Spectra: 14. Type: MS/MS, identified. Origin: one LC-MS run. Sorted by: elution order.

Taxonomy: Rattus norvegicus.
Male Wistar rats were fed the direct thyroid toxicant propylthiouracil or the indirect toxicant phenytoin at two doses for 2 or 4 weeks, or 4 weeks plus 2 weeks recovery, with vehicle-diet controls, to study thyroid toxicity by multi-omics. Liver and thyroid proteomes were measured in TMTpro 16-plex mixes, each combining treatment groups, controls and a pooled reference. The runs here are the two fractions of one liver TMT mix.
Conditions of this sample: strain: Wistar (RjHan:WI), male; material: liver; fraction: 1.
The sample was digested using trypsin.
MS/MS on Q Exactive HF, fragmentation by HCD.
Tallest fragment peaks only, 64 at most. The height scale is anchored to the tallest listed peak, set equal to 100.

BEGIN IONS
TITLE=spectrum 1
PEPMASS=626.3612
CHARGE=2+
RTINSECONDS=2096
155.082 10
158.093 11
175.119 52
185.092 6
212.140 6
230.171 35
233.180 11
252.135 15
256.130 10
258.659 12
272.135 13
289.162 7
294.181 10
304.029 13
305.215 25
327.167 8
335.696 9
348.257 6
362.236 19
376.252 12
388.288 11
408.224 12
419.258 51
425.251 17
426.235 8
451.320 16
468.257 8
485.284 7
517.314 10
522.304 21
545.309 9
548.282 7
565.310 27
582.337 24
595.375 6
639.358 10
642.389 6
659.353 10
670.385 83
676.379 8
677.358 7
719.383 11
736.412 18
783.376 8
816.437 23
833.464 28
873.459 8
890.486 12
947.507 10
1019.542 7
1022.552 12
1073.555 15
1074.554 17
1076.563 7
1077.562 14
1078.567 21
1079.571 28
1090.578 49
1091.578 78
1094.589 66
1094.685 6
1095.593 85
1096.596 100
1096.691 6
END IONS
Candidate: (tmtpro)-GGPPGPPVNR
How sure: very high, 99%
Assignments:
670.385  b5
175.119  y1
419.258  b2
833.464  y8
565.310  y5-NH3
305.215  cleaved tag
582.337  y5
816.437  y8-NH3
362.236  b1
736.412  y7
252.135  int(GPP)
272.135  y2-NH3
890.486  y9
408.224  int(PPVN)
158.093  y1-NH3
719.383  y7-NH3
294.181  int(PPV)
639.358  y6
545.309  int(PPGPPV)
873.459  y9-NH3
468.257  y4-NH3
289.162  y2
485.284  y4
642.389  a5

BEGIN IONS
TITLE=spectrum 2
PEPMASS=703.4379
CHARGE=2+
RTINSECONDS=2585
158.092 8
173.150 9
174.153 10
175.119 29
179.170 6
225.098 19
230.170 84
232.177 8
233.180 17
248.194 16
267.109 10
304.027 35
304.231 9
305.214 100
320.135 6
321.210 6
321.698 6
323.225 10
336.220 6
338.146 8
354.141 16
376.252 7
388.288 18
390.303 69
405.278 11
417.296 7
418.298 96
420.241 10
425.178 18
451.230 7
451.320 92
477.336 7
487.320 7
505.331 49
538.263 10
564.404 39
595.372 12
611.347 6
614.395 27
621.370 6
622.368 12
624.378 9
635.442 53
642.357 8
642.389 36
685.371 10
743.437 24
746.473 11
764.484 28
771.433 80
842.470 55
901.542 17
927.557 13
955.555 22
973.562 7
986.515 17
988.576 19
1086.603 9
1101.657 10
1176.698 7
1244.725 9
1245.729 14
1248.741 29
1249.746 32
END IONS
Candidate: (tmtpro)-LSHEALK(tmtpro)
How sure: very high, 99%
Source protein: Carnitine O-palmitoyltransferase 1, liver isoform (Cpt1a, P32198)
Assignments:
305.214  cleaved tag
418.298  b1
451.320  y1
771.433  b4
390.303  a1
842.470  b5
635.442  y3
505.331  b2
564.404  y2
642.389  b3
764.484  y4
614.395  a3
743.437  a4
955.555  b6
225.098  int(SH)
988.576  y6
425.178  int(SHEA)
901.542  y5
354.141  int(SHE)
927.557  a6
746.473  y4-H2O
267.109  int(HE)
624.378  b3-H2O
338.146  int(HEA)
487.320  b2-H2O
477.336  a2
451.230  int(HEAL)
320.135  int(HEA-H2O)

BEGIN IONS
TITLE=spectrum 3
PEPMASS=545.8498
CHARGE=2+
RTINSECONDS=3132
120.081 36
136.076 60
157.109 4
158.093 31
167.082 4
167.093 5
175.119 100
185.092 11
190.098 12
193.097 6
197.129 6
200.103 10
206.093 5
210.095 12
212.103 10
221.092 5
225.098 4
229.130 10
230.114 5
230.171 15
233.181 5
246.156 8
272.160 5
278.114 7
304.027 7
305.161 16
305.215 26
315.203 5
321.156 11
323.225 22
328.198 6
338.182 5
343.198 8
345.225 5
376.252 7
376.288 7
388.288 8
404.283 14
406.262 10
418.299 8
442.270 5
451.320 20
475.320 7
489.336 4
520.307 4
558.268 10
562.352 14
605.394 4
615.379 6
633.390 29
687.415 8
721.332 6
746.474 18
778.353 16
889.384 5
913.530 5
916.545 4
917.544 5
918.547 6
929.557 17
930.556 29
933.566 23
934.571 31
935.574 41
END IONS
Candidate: (tmtpro)-VASALVAR
How sure: very high, 99%
Source protein: O-phosphoseryl-tRNA(Sec) selenium transferase (Sepsecs, A6IJH3)
Assignments:
175.119  y1
158.093  y1-NH3
633.390  b4
305.215  cleaved tag
746.474  b5
562.352  b3
404.283  b1
212.103  int(ASA-H2O)
229.130  y2-NH3
246.156  y2
687.415  y7
343.198  int(ASAL)
376.288  a1
475.320  b2
615.379  b4-H2O
328.198  y3-NH3
230.114  int(ASA)
345.225  y3
272.160  int(SAL)
157.109  y1-H2O
605.394  a4

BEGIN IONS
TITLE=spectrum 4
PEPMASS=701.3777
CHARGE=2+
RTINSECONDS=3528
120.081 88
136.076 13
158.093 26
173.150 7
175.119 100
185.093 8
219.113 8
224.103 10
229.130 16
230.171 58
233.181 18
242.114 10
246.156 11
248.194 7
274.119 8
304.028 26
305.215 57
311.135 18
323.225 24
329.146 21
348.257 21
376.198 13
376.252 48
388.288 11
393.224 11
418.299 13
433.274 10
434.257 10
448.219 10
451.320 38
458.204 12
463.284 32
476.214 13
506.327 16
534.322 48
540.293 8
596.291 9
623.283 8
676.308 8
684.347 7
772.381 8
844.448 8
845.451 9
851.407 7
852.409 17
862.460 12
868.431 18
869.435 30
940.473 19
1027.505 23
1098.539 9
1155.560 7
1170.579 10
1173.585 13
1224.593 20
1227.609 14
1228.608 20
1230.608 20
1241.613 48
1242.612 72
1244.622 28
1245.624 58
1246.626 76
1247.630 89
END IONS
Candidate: (tmtpro)-ASAPSGSFFAR
How sure: very high, 99%
Source protein: Similar to growth arrest-specific protein 2-mouse (Predicted), isoform CRA_b (Gas2, A6JBH5)
Assignments:
175.119  y1
120.081  imm F
305.215  cleaved tag
376.252  b1
534.322  b3
463.284  b2
158.093  y1-NH3
348.257  a1
329.146  int(PSGS)
868.431  y8
229.130  y2-NH3
506.327  a3
376.198  y3-NH3
476.214  int(PSGSF)
862.460  b7
246.156  y2
393.224  y3
224.103  int(PSG-H2O)
242.114  int(PSG)
844.448  b7-H2O
540.293  y4
623.283  int(PSGSFF)
684.347  y6
851.407  y8-NH3

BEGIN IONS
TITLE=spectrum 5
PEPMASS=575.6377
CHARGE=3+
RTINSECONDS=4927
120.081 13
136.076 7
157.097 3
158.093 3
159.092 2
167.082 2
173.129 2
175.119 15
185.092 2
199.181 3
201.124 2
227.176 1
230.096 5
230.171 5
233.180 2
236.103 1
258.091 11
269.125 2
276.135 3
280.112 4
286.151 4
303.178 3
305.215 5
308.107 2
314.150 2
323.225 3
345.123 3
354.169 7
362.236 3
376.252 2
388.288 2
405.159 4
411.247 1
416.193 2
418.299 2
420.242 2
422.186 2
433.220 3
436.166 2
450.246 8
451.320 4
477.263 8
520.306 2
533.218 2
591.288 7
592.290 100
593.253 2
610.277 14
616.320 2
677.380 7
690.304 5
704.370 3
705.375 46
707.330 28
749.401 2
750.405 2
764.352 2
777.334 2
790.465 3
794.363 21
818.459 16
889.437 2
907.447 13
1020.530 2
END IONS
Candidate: (tmtpro)-GDDILLSPC(cam)FQR
How sure: very high, 99%
Source protein: L-gulonolactone oxidase (Gulo, P10867)
Assignments:
592.290  b3
705.375  b4
707.330  y5
794.363  y6
818.459  b5
175.119  y1
610.277  y4
907.447  y7
120.081  imm F
258.091  int(PC(cam))
477.263  b2
450.246  y3
354.169  y5^2
677.380  a4
230.096  int(PC(cam)-CO)
305.215  cleaved tag
690.304  y5-NH3
280.112  int(C(cam)F-CO)
405.159  int(PC(cam)F)
286.151  y2-NH3
199.181  int(IL-CO)
157.097  int(SP-CO)
433.220  y3-NH3
158.093  y1-NH3
790.465  a5
276.135  int(FQ)
345.123  int(SPC(cam))
303.178  y2
362.236  b1
533.218  int(PC(cam)FQ)
167.082  int(SP-H2O)
593.253  y4-NH3
201.124  int(LS)
777.334  y6-NH3
173.129  int(LS-CO)
1020.530  y8
308.107  int(C(cam)F)
185.092  int(SP)
436.166  int(C(cam)FQ)
889.437  y7-H2O
227.176  int(IL)

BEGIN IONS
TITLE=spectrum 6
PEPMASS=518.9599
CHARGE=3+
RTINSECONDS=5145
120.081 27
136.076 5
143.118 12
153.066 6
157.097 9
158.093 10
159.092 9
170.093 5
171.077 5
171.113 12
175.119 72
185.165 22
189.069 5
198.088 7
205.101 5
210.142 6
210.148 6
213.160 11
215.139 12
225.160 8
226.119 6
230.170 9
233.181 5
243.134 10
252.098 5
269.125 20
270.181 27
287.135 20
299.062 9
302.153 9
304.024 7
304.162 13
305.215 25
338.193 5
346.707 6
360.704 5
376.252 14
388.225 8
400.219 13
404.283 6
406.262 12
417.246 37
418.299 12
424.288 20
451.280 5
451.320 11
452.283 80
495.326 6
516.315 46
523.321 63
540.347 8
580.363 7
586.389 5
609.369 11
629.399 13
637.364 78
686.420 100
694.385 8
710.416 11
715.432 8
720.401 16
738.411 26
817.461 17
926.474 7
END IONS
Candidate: (tmtpro)-FANTMGLVIER
How sure: very high, 99%
Source protein: 3-hydroxyanthranilate 3,4-dioxygenase (Haao, P46953)
Assignments:
686.420  y6
452.283  b1
637.364  b3
175.119  y1
523.321  b2
516.315  y4
417.246  y3
270.181  int(GLV)
120.081  imm F
738.411  b4
305.215  cleaved tag
185.165  int(LV-CO)
287.135  y2-NH3
424.288  a1
817.461  y7
720.401  b4-H2O
629.399  y5
400.219  y3-NH3
304.162  y2
171.113  int(GL)
143.118  int(GL-CO)
215.139  int(IE-CO)
213.160  int(LV)
609.369  a3
710.416  a4
158.093  y1-NH3
243.134  int(IE)
302.153  int(MGL)
926.474  b6
495.326  a2
189.069  int(MG)

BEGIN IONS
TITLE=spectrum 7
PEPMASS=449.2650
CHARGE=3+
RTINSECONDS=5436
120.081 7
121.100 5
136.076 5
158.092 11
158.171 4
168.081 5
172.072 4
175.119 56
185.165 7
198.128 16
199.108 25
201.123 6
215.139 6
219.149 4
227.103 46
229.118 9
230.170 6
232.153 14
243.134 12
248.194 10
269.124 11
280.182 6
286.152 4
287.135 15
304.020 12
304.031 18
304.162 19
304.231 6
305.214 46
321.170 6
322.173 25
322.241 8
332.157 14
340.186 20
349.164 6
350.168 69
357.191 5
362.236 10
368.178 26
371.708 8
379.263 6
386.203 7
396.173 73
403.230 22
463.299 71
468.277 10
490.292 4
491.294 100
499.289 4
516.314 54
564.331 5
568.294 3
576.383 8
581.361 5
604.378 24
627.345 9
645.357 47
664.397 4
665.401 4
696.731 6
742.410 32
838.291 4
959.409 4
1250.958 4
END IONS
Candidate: (tmtpro)-WLPELVER
How sure: very high, 99%
Source protein: Methylmalonate-semialdehyde/malonate-semialdehyde dehydrogenase [acylating], mitochondrial (Aldh6a1, Q02253)
Assignments:
491.294  b1
463.299  a1
175.119  y1
516.314  y4
645.357  y5
305.214  cleaved tag
227.103  int(PE)
742.410  y6
199.108  int(PE-CO)
604.378  b2
403.230  y3
340.186  int(LPE)
304.162  y2
287.135  y2-NH3
243.134  int(EL)
158.092  y1-NH3
229.118  int(VE)
627.345  y5-H2O
371.708  y6^2
576.383  a2
386.203  y3-NH3
201.123  int(VE-CO)
215.139  int(EL-CO)
499.289  y4-NH3
286.152  y2-H2O
568.294  int(PELVE)

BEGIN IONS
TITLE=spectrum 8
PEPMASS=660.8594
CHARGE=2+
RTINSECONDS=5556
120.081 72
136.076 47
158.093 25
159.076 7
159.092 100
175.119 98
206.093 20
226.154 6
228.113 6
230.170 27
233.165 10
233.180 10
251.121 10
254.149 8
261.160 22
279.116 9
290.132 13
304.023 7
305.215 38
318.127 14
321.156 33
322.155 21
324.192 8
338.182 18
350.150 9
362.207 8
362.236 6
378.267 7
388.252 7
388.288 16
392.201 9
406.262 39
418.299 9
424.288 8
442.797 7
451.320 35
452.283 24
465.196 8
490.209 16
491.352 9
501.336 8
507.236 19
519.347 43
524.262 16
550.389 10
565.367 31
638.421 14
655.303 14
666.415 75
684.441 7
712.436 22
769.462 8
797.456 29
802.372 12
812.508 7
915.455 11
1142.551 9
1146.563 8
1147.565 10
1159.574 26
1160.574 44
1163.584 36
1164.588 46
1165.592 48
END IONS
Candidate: (tmtpro)-TIFMWYR
How sure: very high, 99%
Source protein: 4-aminobutyrate aminotransferase, mitochondrial (Abat, P50554)
Assignments:
159.092  imm W
175.119  y1
666.415  b3
120.081  imm F
136.076  imm Y
519.347  b2
406.262  b1
305.215  cleaved tag
321.156  y2-NH3
797.456  b4
158.093  y1-NH3
261.160  int(IF)
322.155  int(WY-CO)
507.236  y3-NH3
338.182  y2
524.262  y3
638.421  a3
318.127  int(MW)
655.303  y4
290.132  int(MW-CO)
802.372  y5
915.455  y6
251.121  int(FM-CO)
233.165  int(IF-CO)
279.116  int(FM)
350.150  int(WY)
392.201  int(IFM)
491.352  a2
769.462  a4
465.196  int(FMW)
501.336  b2-H2O
378.267  a1

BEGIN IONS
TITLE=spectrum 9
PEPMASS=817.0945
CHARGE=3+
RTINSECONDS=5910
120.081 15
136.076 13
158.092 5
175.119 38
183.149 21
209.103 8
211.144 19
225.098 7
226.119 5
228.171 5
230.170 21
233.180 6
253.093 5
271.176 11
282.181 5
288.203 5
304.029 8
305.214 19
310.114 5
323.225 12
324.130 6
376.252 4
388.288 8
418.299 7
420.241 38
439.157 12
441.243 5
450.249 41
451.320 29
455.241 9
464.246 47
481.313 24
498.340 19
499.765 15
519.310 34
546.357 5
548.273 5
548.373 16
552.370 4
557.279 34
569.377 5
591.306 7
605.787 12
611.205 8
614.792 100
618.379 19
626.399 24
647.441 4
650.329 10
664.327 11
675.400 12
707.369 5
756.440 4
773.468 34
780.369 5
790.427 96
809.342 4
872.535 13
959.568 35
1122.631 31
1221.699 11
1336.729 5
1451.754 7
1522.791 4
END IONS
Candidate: (tmtpro)-DVVGDHADDVYSVFGAPILR
How sure: very high, 99%
Assignments:
614.792  b9^2
790.427  b5
464.246  b6^2
175.119  y1
420.241  b1
959.568  y9
519.310  b2
773.468  y7
557.279  b8^2
1122.631  y10
626.399  y6
481.313  y4-NH3
183.149  int(PI-CO)
305.214  cleaved tag
618.379  b3
498.340  y4
211.144  int(PI)
120.081  imm F
499.765  b7^2
136.076  imm Y
872.535  y8
605.787  b9-H2O^2
675.400  b4
439.157  int(DHAD)
271.176  y2-NH3
1221.699  y11
664.327  b10^2
455.241  b6-H2O^2
209.103  int(HA)
1451.754  y13
225.098  int(DH-CO)
324.130  int(DHA)
158.092  y1-NH3
569.377  y5
288.203  y2
282.181  int(API)
310.114  int(GDH)
548.273  b8-H2O^2
1336.729  y12
780.369  b12-H2O^2
253.093  int(DH)
226.119  int(GAP)
1522.791  y14
756.440  y7-NH3

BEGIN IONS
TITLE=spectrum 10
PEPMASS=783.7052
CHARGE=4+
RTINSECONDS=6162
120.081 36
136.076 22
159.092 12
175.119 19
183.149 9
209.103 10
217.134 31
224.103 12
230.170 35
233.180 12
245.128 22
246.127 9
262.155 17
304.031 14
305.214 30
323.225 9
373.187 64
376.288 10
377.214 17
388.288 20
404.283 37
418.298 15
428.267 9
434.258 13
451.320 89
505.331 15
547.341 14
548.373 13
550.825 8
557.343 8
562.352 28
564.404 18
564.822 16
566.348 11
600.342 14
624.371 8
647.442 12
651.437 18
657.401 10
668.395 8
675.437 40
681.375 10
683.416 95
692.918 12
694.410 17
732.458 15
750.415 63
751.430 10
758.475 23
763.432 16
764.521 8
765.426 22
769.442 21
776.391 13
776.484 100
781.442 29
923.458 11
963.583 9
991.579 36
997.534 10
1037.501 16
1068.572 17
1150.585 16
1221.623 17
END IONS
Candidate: (tmtpro)-VTGLTPFQVVC(cam)LQASLK(tmtpro)DDK(tmtpro)
How sure: very high, 99%
Source protein: Bile acid-CoA:amino acid N-acyltransferase (Baat, Q63276)
Assignments:
776.484  b5
451.320  y1
373.187  int(PFQ)
675.437  b4
404.283  b1
120.081  imm F
305.214  cleaved tag
562.352  b3
758.475  b5-H2O
505.331  b2
647.442  a4
692.918  y7^2
566.348  y2
681.375  y3
657.401  y6^2
376.288  a1
557.343  y4^2

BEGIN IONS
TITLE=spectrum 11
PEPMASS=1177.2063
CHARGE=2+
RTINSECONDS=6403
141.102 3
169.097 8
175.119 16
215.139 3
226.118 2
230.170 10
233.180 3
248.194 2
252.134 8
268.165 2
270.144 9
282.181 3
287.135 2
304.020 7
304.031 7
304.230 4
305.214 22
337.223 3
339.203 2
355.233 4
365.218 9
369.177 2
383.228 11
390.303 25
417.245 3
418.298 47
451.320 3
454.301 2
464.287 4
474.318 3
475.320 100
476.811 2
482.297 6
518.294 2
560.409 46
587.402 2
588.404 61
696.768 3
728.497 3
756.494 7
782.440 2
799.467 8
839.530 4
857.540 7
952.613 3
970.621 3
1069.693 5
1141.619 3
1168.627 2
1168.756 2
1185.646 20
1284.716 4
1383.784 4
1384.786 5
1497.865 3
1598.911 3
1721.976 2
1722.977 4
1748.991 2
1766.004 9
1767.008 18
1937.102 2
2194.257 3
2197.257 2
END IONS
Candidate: (tmtpro)-LGLPATIVVPSTTPALTIER
How sure: very high, 99%
Source protein: L-serine dehydratase/L-threonine deaminase (Sds, P09367)
Assignments:
475.320  b2
588.404  b3
418.298  b1
560.409  a3
390.303  a1
305.214  cleaved tag
1185.646  y11
1767.008  y17 iso1
175.119  y1
383.228  int(LPAT)
1766.004  y17
270.144  int(PAT)
169.097  int(PA)
252.134  int(PAT-H2O)
799.467  y7
756.494  b5
857.540  b6
482.297  int(PATIV)
1384.786  y13 iso1
1069.693  b8
1284.716  y12
1383.784  y13
839.530  b6-H2O
952.613  b7-H2O
970.621  b7
215.139  int(TI)
728.497  a5
417.245  y3
141.102  int(PA-CO)
282.181  int(LPA)
782.440  y7-NH3
1168.627  y11-NH3
1748.991  y17-NH3
339.203  int(GLPA)
518.294  y4
287.135  y2-NH3
1168.756  b9
268.165  int(GLP)

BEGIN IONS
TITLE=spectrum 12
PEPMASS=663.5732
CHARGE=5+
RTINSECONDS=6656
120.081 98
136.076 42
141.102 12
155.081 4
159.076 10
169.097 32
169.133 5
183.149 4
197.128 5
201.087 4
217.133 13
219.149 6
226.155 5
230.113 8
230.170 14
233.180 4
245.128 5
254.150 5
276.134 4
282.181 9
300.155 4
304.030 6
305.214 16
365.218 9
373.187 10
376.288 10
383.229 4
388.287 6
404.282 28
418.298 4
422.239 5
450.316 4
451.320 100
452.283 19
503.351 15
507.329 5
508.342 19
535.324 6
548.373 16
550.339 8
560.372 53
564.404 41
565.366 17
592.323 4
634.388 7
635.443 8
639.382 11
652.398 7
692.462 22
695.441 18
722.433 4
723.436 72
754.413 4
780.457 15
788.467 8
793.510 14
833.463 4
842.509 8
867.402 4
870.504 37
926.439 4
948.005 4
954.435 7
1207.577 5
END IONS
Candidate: (tmtpro)-VVGYFVSGC(cam)DPAIM(ox)GIGPVPAITGALK(tmtpro)
How sure: high, 90%
Source protein: 3-ketoacyl-CoA thiolase, mitochondrial (Acaa2, P13437)
Assignments:
451.320  y1
120.081  imm F
723.436  b4
560.372  b3
136.076  imm Y
564.404  y2
870.504  b5
169.097  int(PA)
404.282  b1
692.462  y4
695.441  a4
305.214  cleaved tag
503.351  b2
793.510  y5
141.102  int(PA-CO)
376.288  a1
159.076  int(TG)
365.218  int(PVPA)
282.181  int(PAI)
230.113  int(TGA)
635.443  y3
842.509  a5
169.133  int(PV-CO)
197.128  int(PV)
254.150  int(GPV)
155.081  int(GP)
383.229  int(PAIT)

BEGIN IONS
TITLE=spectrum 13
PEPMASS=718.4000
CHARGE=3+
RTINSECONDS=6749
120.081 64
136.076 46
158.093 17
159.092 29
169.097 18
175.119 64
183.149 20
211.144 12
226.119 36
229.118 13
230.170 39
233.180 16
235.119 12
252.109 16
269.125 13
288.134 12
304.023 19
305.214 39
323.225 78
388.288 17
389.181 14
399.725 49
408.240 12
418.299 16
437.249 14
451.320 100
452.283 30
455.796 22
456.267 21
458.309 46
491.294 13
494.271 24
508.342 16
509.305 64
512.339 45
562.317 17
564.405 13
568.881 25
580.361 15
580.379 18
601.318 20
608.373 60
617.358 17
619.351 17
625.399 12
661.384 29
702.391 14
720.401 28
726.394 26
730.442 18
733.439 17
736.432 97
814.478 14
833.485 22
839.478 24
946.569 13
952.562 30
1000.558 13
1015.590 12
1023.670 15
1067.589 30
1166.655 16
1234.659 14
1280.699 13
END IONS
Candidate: (tmtpro)-FGVQHNVDIIFASFVR
How sure: very high, 99%
Source protein: Pyruvate kinase PKLR (Pklr, P12928)
Assignments:
736.432  b4
509.305  b2
175.119  y1
120.081  imm F
608.373  b3
305.214  cleaved tag
452.283  b1
1067.589  y9
952.562  y8
726.394  y6
839.478  y7
494.271  b6^2
601.318  b8^2
580.379  a3
158.093  y1-NH3
1166.655  y10
437.249  b5^2
491.294  b2-H2O
1280.699  y11

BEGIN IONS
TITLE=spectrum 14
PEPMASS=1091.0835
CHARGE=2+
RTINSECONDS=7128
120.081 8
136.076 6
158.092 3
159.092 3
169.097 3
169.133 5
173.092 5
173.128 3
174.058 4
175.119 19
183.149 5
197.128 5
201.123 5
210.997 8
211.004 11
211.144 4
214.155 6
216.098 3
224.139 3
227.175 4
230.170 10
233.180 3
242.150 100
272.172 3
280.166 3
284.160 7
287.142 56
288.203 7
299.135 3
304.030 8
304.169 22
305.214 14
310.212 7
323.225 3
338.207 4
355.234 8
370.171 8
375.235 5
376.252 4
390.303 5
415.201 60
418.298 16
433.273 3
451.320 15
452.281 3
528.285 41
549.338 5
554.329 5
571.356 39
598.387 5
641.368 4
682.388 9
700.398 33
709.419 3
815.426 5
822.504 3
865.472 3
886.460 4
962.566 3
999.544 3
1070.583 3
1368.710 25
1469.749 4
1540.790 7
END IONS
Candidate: (ac)-MLQLIATPSNALADEPVSIR
How sure: very high, 99%
Assignments:
242.150  int(LQ)
415.201  b3
287.142  b2
528.285  b4
571.356  y5
700.398  y6
1368.710  y13
175.119  y1
682.388  y6-H2O
355.234  int(LQL)
370.171  int(PSNA)
288.203  y2
1540.790  y15
284.160  int(PVS)
214.155  int(LQ-CO)
169.133  int(PV-CO)
554.329  y5-NH3
815.426  y7
375.235  y3
173.092  int(AT)
197.128  int(PV)
201.123  int(SI)
1469.749  y14
641.368  b5
174.058  b1
886.460  y8
227.175  int(LI)
1070.583  y10
158.092  y1-NH3
299.135  int(PSN)
173.128  int(SI-CO)
999.544  y9